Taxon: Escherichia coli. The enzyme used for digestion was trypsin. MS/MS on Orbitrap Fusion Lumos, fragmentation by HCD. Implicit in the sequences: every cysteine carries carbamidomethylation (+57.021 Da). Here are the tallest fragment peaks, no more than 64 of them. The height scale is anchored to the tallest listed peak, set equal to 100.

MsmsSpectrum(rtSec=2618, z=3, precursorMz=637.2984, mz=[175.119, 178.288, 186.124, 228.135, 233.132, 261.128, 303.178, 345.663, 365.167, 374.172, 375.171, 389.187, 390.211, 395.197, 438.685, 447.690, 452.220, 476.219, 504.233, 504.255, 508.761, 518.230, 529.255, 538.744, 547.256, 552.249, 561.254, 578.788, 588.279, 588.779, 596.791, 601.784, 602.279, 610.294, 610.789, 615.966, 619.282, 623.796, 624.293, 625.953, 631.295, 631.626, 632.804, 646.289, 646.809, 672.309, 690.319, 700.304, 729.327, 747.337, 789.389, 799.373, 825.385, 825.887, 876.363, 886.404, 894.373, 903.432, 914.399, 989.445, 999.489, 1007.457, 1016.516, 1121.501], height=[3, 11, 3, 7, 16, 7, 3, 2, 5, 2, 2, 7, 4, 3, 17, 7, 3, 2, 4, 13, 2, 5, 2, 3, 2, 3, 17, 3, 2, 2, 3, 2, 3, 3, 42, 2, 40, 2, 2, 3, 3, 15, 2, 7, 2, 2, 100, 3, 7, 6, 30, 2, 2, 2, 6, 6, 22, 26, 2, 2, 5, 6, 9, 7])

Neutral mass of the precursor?
M = (m/z − 1.00728) × 3 = 1908.873 Da.

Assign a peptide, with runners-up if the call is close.
1. M(+15.99)IQEQTM(+15.99)LNVADNSGAR: 99%

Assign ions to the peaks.
690.32 -> y7, 619.28 -> y6, 789.39 -> y8, 903.43 -> y9, 894.37 -> b7, 233.13 -> a2, 631.63 -> precursor-NH3+++, 504.26 -> y5, 1016.52 -> y10, 646.29 -> b5, 1121.50 -> b9, 389.19 -> b3, 729.33 -> b6-H2O, 228.14 -> int(LN), 261.13 -> b2, 1007.46 -> b8, 747.34 -> b6, 876.36 -> b7-H2O, 886.40 -> y9-NH3, 518.23 -> b4, 999.49 -> y10-NH3, 390.21 -> y4, 303.18 -> y3, 631.30 -> precursor-H2O+++, 452.22 -> y9++, 175.12 -> y1, 395.20 -> y8++, 345.66 -> y7++, 825.89 -> y15++ isotope, 624.29 -> y12-NH3++, 672.31 -> y7-H2O, 615.97 -> precursor-CH4SO+++, 632.80 -> y12++, 623.80 -> y12-H2O++, 375.17 -> int(M(+15.99)LN), 476.22 -> int(TM(+15.99)LN), 508.76 -> y10++, 989.45 -> b8-H2O, 825.39 -> y15++

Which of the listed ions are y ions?
y1, y3, y4, y5, y6, y7, y8, y9, y10, y12 and y15.

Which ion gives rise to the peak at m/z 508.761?
Assignment for m/z 508.761: y10++, i.e. the last 10 residues (LNVADNSGAR), charge 2+.

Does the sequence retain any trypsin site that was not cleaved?
None were missed.

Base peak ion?
The peak at m/z 690.319 is assigned to y7, which represents the last 7 residues (ADNSGAR), charge 1+.